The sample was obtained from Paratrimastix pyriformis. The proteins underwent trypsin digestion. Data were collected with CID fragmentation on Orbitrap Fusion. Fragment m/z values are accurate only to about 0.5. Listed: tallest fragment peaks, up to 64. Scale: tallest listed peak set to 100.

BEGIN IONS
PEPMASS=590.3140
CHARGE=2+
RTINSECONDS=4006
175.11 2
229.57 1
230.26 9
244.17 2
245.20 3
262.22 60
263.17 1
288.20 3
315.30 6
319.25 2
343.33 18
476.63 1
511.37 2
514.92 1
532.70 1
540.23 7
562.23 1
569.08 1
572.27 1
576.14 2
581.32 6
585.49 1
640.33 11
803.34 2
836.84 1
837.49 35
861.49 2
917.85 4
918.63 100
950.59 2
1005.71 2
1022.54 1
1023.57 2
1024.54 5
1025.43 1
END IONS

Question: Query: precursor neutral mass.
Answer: First m/z − 1.00728, then × 2: 1178.613 Da.

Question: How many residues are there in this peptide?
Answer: Residues: 8.

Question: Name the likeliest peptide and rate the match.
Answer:
#1 [+229.1629]-LPAEYDSR (0.99)

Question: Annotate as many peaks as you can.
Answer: b6 918.63; y2 262.22; y7 837.49; b1 343.33; b4 640.33; y4 540.23; a1 315.30; p-H2O++ 581.32; y2-NH3 245.20; b7 1005.71

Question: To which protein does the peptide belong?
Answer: 26S proteasome regulatory subunit 6A (PAPYR_2839, A0ABQ8USB8), residues 146 to 153.

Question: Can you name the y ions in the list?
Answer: y2, y4 and y7.

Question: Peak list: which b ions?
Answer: b1, b4, b6 and b7.

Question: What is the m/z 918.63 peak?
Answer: That's b6 at m/z 918.63, in other words the first 6 residues (LPAEYD), charge 1+.